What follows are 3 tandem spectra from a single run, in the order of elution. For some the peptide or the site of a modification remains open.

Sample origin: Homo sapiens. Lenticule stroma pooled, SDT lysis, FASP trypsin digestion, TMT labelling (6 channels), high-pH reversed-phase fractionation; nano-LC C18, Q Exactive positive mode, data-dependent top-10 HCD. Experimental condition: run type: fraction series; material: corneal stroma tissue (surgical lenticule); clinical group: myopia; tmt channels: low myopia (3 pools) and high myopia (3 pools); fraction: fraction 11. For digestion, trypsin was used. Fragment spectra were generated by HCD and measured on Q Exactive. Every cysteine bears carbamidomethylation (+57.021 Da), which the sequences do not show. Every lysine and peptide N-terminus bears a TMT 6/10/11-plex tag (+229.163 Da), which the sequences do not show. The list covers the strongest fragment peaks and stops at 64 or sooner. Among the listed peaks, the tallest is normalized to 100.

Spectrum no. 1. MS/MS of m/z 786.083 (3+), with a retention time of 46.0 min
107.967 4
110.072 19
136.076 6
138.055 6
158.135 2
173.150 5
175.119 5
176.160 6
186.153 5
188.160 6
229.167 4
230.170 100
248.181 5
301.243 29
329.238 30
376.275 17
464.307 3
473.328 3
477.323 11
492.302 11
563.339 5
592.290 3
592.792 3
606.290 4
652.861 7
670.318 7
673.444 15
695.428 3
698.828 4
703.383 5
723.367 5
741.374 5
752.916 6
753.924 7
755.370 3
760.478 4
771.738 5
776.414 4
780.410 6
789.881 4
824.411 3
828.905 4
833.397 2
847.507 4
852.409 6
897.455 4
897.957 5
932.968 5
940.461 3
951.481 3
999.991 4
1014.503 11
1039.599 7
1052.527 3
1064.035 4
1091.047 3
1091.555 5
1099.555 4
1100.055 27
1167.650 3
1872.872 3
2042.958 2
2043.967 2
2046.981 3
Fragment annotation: no assignments
Proposed peptide: no reliable match

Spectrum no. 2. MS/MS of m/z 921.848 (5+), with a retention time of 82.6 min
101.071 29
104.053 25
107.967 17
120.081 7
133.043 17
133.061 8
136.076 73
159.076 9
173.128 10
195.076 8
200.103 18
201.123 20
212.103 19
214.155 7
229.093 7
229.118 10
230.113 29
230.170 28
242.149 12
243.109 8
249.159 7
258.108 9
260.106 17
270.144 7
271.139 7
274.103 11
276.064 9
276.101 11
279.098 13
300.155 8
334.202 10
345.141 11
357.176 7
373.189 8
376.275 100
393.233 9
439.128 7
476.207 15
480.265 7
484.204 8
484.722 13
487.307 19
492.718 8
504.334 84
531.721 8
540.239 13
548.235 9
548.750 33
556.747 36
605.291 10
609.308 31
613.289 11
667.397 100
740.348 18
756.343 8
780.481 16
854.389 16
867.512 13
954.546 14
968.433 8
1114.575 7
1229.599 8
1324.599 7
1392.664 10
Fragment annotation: y1 +K 376.28, y2 +Q 504.33, y3 +Y 667.40, y3^2 334.20, y4 +L 780.48, y5 +S 867.51, y6 +S 954.55, y7 +C 1114.58, y8 +D 1229.60, y9 +Y 1392.66, b1 +Y 393.23, b2 +S 480.27, b3 +E 609.31, b4 +M 740.35, b5 +N 854.39, b6 +N 968.43, b9 +QID 1324.60, y2-NH3 487.31, int. SA 159.08, int. TV-CO 173.13, int. QA 200.10, int. TV 201.12, int. QT-H2O 212.10, int. QI-CO 214.16, int. NN 229.09, int. ID 229.12, int. QT 230.11, int. QI 242.15, int. NQ 243.11, int. ADA 258.11, int. QAA 271.14, int. SAD 274.10, int. DC 276.06, int. M(ox)Q 276.10, int. YD 279.10, int. DAI 300.16, int. SADA 345.14, int. QID 357.18, int. YDC 439.13, Q immonium 101.07, M immonium 104.05, C(cam) immonium 133.04, Y immonium 136.08, cleaved tag 230.17
Proposed peptide: YSEMNNQIDIM(ox)QLQAAQTVTQTSADAIYDCSSLYQK selected as M+2 [0.85]
Chemical formula: C190[13C]8H314N48[15N]2O69S3
Calculated monoisotopic mass: 4602.1970 Da
Intensity explained: 78%
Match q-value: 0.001
Source protein: Angiopoietin-related protein 7 (ANGPTL7, O43827)

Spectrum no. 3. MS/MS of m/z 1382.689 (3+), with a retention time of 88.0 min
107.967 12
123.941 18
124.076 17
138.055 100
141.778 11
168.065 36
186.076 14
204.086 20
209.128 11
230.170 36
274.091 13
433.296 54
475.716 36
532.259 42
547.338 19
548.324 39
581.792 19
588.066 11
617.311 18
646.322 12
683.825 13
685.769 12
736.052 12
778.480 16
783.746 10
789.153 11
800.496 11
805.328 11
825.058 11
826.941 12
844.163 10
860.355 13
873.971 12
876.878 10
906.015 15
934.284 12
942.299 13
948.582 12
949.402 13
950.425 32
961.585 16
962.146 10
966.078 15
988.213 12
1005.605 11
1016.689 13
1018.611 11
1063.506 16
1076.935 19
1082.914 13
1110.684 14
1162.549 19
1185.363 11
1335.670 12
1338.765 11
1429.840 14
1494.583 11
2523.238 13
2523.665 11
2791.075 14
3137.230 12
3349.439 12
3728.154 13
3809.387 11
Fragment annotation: y2 +GK 433.30, y3 +N(deam) 548.32, b7 950.43, b8 +I 1063.51, cleaved tag 230.17
Proposed peptide: SAMCAEAIVAGLSVETLEGTTLEVGCSGDMLTIN(deam)GK selected as M+2 [0.55]; or SAMCAEAIVAGLSVETLEGTTLEVGCSGDMLTINGK selected as M+3 [0.05]
A deamidated peptide is hard to tell from a heavier isotope of the unmodified one.